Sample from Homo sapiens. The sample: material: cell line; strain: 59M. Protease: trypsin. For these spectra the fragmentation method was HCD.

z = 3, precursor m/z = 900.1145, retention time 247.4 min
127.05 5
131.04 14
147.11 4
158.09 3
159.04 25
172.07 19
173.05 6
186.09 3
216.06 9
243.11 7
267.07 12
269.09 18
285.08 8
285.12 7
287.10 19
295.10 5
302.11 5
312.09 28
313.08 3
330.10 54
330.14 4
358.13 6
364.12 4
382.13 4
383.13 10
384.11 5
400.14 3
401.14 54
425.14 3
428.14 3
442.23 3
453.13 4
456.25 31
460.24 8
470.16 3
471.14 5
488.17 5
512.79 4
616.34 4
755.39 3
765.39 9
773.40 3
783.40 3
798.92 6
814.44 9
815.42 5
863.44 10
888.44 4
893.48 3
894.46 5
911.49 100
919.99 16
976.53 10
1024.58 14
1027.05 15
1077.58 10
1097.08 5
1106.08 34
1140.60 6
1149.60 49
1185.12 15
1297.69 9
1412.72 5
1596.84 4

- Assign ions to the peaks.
  147.11 (y1) | 460.24 (y4) | 616.34 (y5) | 814.44 (y7) | 911.49 (y8) | 456.25 (y8^2+) | 1024.58 (y9) | 512.79 (y9^2+) | 1297.69 (y11) | 1412.72 (y12) | 1596.84 (y14) | 798.92 (y14^2+) | 863.44 (y15^2+) | 919.99 (y16^2+) | 976.53 (y17^2+) | 1027.05 (y18^2+) | 1077.58 (y19^2+) | 1106.08 (y20^2+) | 1149.60 (y21^2+) | 1185.12 (y22^2+) | 159.04 (b1) | 216.06 (b2) | 330.10 (b3) | 401.14 (b4) | 488.17 (b5) | 442.23 (y4-18) | 893.48 (y8-18) | 1097.08 (y20-18^2+) | 1140.60 (y21-18^2+) | 312.09 (b3-18) | 313.08 (b3-17) | 383.13 (b4-18) | 384.11 (b4-17) | 470.16 (b5-18) | 471.14 (b5-17) | 131.04 (a1) | 302.11 (a3) | 158.09 (internal NA-28) | 172.07 (internal GN) | 186.09 (internal NA) | 243.11 (internal GNA) | 330.14 (internal GNAS)

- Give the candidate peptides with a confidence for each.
  [Carbamyl]-DGNASGTTLLEALDC[Carbamidomethyl]ILPPTRPTDK
P(correct): 99%

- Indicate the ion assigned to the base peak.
  m/z 911.49 is identified as y8, representing the last 8 residues (PPTRPTDK), charge 1+.

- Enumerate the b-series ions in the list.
  b1, b2, b3, b4 and b5.